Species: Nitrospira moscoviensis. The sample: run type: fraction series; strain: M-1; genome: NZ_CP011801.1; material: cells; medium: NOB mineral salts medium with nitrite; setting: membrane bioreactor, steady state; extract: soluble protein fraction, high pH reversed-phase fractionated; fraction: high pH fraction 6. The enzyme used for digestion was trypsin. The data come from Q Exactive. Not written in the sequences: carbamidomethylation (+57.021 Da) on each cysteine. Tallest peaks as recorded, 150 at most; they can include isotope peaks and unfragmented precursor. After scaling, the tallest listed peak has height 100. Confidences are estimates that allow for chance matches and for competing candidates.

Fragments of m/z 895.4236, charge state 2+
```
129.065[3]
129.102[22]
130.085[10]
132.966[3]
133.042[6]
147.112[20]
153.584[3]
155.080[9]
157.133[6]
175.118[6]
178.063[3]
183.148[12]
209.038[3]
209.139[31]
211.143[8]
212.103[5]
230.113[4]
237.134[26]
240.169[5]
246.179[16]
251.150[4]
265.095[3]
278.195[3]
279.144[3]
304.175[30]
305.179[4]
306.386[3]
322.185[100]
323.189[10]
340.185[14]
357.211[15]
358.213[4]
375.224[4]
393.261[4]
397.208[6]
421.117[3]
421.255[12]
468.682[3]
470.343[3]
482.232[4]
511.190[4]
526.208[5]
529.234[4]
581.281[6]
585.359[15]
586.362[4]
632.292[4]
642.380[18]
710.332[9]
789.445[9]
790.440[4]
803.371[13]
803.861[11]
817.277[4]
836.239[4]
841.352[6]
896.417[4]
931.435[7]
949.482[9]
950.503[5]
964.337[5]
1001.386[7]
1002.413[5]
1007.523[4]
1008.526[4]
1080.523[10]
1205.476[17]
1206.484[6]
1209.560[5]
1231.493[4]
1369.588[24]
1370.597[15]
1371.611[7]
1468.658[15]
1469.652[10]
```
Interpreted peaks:
147.112: y1
246.179: y2
375.224: y3
585.359: y5
642.380: y6
789.445: y7
949.482: y8
1080.523: y9
1209.560: y10
1369.588: y11
1468.658: y12
803.371: y13(2+)
322.185: b3
421.255: b4
581.281: b5
710.332: b6
841.352: b7
1001.386: b8
1205.476: b10
129.102: y1-H2O
130.085: y1-NH3
357.211: y3-H2O
304.175: b3-H2O
157.133: a2
393.261: a4
155.080: internal GP
183.148: internal PL-CO
209.139: internal HV-CO
211.143: internal PL
237.134: internal HV
251.150: internal IH
340.185: internal PLE
397.208: internal GPLE
421.117: internal CEM
526.208: internal HVCE
133.042: imm C(cam)
305.179: b3-H2O+i
323.189: b3+i
358.213: y3-H2O+i
586.362: y5+i
1206.484: b10+i
1370.597: y11+i
1371.611: y11+2i
1469.652: y12+i
Candidate peptides:
- AIHVCEMCFGPLEVK | 99%
Theoretical neutral mass: 1788.8361 Da
Mass error: -1.9 ppm
Explained intensity: 82%
Backbone bonds with an ion: 12 of 14
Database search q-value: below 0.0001
Taxon: Nitrospira moscoviensis